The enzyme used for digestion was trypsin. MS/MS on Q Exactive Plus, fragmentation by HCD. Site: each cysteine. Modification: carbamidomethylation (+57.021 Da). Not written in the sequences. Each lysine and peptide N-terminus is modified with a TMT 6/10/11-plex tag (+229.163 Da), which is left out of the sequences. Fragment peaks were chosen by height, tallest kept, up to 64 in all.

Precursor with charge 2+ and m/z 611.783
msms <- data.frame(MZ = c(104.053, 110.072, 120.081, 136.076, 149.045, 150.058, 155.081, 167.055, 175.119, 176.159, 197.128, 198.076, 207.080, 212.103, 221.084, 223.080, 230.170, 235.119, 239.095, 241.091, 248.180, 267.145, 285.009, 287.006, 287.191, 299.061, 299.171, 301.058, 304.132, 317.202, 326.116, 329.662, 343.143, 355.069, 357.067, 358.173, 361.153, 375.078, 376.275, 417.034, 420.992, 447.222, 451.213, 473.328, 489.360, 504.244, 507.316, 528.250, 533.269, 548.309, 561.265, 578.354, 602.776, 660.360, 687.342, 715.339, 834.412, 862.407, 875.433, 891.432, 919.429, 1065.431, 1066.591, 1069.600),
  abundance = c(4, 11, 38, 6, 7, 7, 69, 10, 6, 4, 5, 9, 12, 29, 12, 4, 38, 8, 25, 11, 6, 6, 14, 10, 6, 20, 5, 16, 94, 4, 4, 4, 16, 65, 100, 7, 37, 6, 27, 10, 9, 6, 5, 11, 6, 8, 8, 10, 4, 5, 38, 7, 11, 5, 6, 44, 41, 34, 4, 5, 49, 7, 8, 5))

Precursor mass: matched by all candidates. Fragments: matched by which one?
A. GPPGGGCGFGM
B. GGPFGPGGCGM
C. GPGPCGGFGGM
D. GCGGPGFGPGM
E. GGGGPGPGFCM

D - GCGGPGFGPGM. Matching the b and y ions to the spectrum gives 3 for A, 3 for B, 3 for C, 11 for D and 2 for E.

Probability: 0.99
Identified fragments:
  104.053 imm M
  120.081 imm F
  150.058 y1
  207.080 y2
  212.103 int GGP
  230.170 whole tag
  287.191 b1
  304.132 y3
  343.143 y4-18
  361.153 y4
  447.222 b2
  504.244 b3
  533.269 a4
  561.265 b4
  602.776 prec-18^2
  687.342 a6
  715.339 b6
  834.412 a7
  862.407 b7
  891.432 a8
  919.429 b8